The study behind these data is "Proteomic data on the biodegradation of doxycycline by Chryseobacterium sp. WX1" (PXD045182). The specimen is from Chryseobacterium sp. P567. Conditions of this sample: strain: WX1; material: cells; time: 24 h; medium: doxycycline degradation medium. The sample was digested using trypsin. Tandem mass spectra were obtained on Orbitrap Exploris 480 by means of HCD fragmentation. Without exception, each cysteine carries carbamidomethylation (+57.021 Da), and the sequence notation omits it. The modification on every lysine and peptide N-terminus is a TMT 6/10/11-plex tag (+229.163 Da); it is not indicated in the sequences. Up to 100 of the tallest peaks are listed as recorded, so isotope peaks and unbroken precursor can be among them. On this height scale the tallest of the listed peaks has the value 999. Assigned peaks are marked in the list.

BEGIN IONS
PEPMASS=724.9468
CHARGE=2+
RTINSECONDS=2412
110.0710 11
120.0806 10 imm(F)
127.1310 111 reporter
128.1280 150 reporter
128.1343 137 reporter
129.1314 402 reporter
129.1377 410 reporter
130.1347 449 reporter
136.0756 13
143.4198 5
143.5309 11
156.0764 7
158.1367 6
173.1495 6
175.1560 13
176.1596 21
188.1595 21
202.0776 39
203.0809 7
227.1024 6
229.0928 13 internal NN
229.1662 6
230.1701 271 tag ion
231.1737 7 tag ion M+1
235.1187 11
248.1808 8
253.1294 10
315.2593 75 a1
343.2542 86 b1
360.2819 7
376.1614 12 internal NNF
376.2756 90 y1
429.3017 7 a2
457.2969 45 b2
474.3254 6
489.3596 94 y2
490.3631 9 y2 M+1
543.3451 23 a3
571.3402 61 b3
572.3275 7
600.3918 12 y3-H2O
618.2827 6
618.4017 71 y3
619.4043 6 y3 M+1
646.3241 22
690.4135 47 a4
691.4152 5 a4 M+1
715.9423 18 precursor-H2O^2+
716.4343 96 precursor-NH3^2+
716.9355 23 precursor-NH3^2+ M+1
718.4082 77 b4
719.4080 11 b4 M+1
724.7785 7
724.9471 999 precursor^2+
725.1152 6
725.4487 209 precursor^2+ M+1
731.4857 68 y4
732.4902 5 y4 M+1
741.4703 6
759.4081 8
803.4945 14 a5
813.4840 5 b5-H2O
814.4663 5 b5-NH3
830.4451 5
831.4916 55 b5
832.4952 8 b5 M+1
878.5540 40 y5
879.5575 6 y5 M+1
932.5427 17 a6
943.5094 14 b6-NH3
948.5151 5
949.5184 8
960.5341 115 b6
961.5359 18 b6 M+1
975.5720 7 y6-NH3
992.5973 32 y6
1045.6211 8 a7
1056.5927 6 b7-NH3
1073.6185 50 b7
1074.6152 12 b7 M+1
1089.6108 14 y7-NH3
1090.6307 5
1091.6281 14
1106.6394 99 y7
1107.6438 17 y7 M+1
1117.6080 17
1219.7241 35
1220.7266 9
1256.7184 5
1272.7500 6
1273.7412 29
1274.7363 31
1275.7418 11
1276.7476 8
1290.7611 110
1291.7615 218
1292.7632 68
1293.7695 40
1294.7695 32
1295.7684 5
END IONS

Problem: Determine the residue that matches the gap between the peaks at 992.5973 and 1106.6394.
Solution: They sit 114.0421 apart, and that matches asparagine (N) (residue mass 114.0429).

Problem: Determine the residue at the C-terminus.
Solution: K, lysine.

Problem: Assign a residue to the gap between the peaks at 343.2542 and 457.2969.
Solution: The gap is 114.0427, which matches asparagine (N), residue mass 114.0429.

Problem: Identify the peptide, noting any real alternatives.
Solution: INNFLELK
Conf.: 99%
Runners-up: none found

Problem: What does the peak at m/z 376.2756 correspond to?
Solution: Peak at m/z 376.2756, assigned y1: the last residue (K), charge 1+.

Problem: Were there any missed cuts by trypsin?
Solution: No missed cleavages.

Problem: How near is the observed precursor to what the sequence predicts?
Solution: The error is -1.0 ppm relative to the theoretical m/z of 724.9475.